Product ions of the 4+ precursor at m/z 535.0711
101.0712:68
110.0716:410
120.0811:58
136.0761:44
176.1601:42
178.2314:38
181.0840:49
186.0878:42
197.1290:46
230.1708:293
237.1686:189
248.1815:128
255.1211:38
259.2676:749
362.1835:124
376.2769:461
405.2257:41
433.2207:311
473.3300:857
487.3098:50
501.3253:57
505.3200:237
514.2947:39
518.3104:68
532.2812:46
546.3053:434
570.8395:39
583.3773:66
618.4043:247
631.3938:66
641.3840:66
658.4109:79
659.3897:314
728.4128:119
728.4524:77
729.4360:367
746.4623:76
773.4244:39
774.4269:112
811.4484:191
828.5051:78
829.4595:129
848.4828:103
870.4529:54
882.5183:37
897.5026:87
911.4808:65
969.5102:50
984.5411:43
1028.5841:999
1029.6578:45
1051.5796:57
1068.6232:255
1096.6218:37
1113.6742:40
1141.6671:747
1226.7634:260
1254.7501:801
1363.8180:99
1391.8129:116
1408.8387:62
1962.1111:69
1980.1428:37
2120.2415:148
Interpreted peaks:
- 376.2769: y1 +K(tmt)
- 505.3200: y2 +E
- 618.4043: y3 +L
- 746.4623: y4 +Q
- 1028.5841: b4
- 1141.6671: b5 +L
- 1254.7501: b6 +I
- 1391.8129: b7 +H
- 487.3098: y2-18
- 728.4524: y4-18
- 729.4360: y4-17
- 1113.6742: a5
- 1226.7634: a6
- 1363.8180: a7
- 101.0712: imm. Q
- 110.0716: imm. H
- 136.0761: imm. Y
- 230.1708: cleaved tag
Match: (tmt)-YYK(tmt)DLIHQLEK(tmt) - 99%
Formula: C92[13C]12H164N19[15N]3O25
Calculated mass: 2136.2552 Da
Mass error: +0.1 ppm
Share of listed intensity explained: 48%
Backbone bonds with an ion: 7 of 10
Protein: Uncharacterized oxidoreductase YurR (yurR, O32159)
Protein positions: 68-78
Species: Bacillus subtilis
Observed mass: 2136.255 Da

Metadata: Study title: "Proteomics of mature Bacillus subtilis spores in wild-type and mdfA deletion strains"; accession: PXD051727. Sample species: Bacillus subtilis PY79. The study asks how metabolic differentiation during sporulation, which depends on the mdfA (yjbA) gene, affects the proteome of mature Bacillus subtilis spores. Wild-type and mdfA deletion spores were labelled with two TMT10plex tags (129C and 130N), combined, and split into eight high-pH reversed-phase fractions. Experimental condition: strain: PY79; material: mature spores; extract: high pH reversed-phase peptide fraction; fraction: 6. Digestion of the proteins employed trypsin. Instrument = Orbitrap Fusion.